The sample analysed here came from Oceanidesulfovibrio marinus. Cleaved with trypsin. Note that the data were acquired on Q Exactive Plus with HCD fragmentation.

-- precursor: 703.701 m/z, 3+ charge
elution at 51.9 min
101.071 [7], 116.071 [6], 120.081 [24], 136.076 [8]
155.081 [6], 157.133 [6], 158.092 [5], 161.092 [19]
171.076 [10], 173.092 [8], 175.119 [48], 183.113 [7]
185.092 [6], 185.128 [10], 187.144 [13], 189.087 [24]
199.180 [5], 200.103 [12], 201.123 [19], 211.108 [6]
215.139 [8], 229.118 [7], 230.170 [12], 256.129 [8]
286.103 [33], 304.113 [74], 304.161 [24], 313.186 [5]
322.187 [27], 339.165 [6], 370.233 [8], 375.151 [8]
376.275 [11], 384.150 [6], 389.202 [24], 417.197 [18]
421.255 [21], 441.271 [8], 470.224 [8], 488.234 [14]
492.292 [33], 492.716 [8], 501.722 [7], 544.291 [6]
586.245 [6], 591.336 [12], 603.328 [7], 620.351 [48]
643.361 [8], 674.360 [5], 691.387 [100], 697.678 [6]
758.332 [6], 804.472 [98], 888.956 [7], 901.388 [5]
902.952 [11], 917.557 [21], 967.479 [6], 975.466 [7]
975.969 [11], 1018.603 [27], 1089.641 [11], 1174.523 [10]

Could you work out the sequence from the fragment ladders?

Precursor at m/z 703.701 and 3+, hence neutral mass 2108.081 Da.

Take water plus a proton (19.018) as the start and read the y series from the C-terminus:
y1 175.119: +156.101 = R
y2 322.187: +147.068 = F
y3 421.255: +99.068 = V
y4 492.292: +71.037 = A
y5 620.351: +128.059 = Q
y6 691.387: +71.036 = A
y7 804.472: +113.085 = L/I
y8 917.557: +113.085 = L/I
y9 1018.603: +101.046 = T
y10 1089.641: +71.038 = A
Last y -> MH+ (whole peptide): 1019.45 = an unassigned stretch

b series from the N-terminal end, starting value H+ (1.007):
b2 189.087: +188.080 = a gap that could be G + M, or S + T
b3 304.113: +115.026 = D
b4 417.197: +113.084 = L/I
b5 488.234: +71.037 = A

Across the two ladders, b 488.234 to the complement of y 1089.641: 532.22 = an unassigned stretch

Sequence with mass gaps: [188.080]DLA[532.22]ATLLAQAVFR. L stands for leucine or isoleucine, which have the same mass.

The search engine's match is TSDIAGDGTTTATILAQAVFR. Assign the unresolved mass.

The gap of 188.080 is TS, calculated 188.080.
The gap of 532.22 is GDGTTT, calculated 532.213.
Total: 2108.075 Da calculated, 2108.081 Da from the precursor.

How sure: confident, 99%
Assigned peaks: [(691.387, "y6"), (804.472, "y7"), (304.113, "b3"), (175.119, "y1"), (620.351, "y5"), (492.292, "y4"), (286.103, "b3-H2O"), (322.187, "y2"), (1018.603, "y9"), (389.202, "a4"), (120.081, "immonium F"), (189.087, "b2"), (917.557, "y8"), (421.255, "y3"), (201.123, "internal-DI-CO"), (161.092, "a2"), (417.197, "b4"), (488.234, "b5"), (187.144, "internal-TI-CO"), (200.103, "internal-AQ"), (1089.641, "y10"), (171.076, "b2-H2O"), (185.128, "internal-IA"), (1174.523, "b13-H2O"), (470.224, "b5-H2O"), (375.151, "internal-DGTT"), (215.139, "internal-TI"), (173.092, "internal-TA"), (101.071, "immonium Q"), (229.118, "internal-DI"), (603.328, "y5-NH3"), (157.133, "internal-IA-CO"), (155.081, "internal-TA-H2O"), (674.360, "y6-NH3"), (158.092, "y1-NH3"), (313.186, "internal-LAQ"), (901.388, "b10-H2O")]